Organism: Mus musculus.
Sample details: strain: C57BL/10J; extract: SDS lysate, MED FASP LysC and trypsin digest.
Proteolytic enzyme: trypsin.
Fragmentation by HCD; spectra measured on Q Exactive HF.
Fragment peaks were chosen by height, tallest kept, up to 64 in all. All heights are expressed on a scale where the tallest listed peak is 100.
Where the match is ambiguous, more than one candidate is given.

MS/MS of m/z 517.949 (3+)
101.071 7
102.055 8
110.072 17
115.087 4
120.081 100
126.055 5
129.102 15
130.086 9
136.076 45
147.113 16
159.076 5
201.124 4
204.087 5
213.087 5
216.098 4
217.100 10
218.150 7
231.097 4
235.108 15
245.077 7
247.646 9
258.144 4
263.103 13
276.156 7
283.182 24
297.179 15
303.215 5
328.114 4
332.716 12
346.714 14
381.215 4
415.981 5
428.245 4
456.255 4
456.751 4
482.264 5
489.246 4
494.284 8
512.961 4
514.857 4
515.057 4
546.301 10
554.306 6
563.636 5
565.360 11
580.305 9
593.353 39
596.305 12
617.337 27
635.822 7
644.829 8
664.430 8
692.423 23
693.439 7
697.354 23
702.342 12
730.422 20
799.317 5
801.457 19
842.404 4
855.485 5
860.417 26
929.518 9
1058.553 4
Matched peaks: 147.113 is y1, 218.150 is y2, 381.215 is y3, 482.264 is y4, 596.305 is y5, 697.354 is y6, 860.417 is y7, 1058.553 is y9, 494.284 is b4, 247.646 is b4^2, 593.353 is b5, 297.179 is b5^2, 692.423 is b6, 346.714 is b6^2, 855.485 is b7, 428.245 is b7^2, 129.102 is y1-18, 130.086 is y1-17, 201.124 is y2-17, 842.404 is y7-18, 276.156 is b2-18, 565.360 is a5, 664.430 is a6, 216.098 is internal-TN, 235.108 is internal-YA, 110.072 is imm H, 136.076 is imm Y
Sequence: HRLSVVYTNTYAK
ID confidence: 99%
Modified residues: none | Theoretical neutral mass: 1550.8205 Da | Bond coverage: 9 of 12 | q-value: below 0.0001 | Measured neutral mass: 1550.825 Da | Residues the ladder does not order: H1-S4
Probable second peptide in the scan: FDETEQALANERK (3+, m/z 517.59): 263.103 is b2, 303.215 is y2, 546.301 is y4, 617.337 is y5, 730.422 is y6, 801.457 is y7, 929.518 is y8